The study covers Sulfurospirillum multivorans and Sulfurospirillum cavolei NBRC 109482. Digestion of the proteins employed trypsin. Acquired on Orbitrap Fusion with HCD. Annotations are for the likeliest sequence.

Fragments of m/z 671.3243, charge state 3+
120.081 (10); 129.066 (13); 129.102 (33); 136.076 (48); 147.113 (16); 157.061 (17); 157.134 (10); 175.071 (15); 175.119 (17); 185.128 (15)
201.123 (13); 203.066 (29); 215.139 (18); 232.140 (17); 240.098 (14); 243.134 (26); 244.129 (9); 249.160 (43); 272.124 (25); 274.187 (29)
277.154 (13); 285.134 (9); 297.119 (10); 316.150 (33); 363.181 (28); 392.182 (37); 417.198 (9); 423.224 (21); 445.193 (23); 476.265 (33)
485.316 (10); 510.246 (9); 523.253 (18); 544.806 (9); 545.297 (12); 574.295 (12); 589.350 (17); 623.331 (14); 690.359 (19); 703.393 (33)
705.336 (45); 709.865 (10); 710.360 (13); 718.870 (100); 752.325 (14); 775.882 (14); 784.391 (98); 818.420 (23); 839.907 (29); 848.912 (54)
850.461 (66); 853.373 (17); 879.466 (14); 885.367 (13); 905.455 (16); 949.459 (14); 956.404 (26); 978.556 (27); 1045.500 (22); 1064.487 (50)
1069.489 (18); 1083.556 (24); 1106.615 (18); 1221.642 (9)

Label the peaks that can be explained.
m/z 175.119: y1 +R
m/z 232.140: y2 +G
m/z 363.181: y3 +M
m/z 476.265: y4 +L
m/z 589.350: y5 +L
m/z 703.393: y6 +N
m/z 850.461: y7 +F
m/z 978.556: y8 +K
m/z 1106.615: y9 +Q
m/z 1221.642: y10 +D
m/z 690.359: y12++ +GT
m/z 718.870: y13++ +G
m/z 784.391: y14++ +M
m/z 848.912: y15++ +E
m/z 905.455: y16++ +I
m/z 203.066: b2 +SD
m/z 316.150: b3 +I
m/z 445.193: b4 +E
m/z 545.297: y9-NH3++
m/z 709.865: y13-H2O++
m/z 710.360: y13-NH3++
m/z 775.882: y14-NH3++
m/z 839.907: y15-H2O++
m/z 175.071: a2
m/z 417.198: a4
m/z 215.139: IE-CO internal
m/z 243.134: IE internal
m/z 120.081: imm F

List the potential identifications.
SDIEMGGTDQKFNLLMGR
Chance of being right: 99%
Could also be: none close

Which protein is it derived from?
Tyrosine--tRNA ligase (tyrS, A0AA86DZ68, Sulfurospirillum multivorans), residues 187 to 204.

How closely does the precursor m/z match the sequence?
The mass error is +0.4 ppm, as the calculated m/z is 671.3240.

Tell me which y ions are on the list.
y1, y2, y3, y4, y5, y6, y7, y8, y9, y10, y12, y13, y14, y15 and y16.